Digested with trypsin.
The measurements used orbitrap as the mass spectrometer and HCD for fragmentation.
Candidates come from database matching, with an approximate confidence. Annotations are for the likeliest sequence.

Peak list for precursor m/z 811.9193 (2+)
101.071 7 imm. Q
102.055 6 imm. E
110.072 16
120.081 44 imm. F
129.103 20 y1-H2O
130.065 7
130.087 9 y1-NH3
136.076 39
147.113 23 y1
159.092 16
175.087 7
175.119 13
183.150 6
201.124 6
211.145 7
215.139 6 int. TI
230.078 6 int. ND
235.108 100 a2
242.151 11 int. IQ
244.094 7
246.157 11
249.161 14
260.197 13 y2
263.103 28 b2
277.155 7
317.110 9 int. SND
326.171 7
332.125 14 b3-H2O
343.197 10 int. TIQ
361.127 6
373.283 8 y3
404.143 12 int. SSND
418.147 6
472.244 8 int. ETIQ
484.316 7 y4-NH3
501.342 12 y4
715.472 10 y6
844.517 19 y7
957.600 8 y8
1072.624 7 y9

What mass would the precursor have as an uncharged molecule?
It comes to 1621.824 Da, via (m/z − 1.00728) × 2.

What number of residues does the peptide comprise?
The peptide has 14 residues.

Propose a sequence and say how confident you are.
DFSSNDIETIQILK
Est. probability: 0.99

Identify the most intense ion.
m/z 235.108, ion a2, the first 2 residues (DF), charge 1+, minus CO.

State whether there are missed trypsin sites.
Count: 0.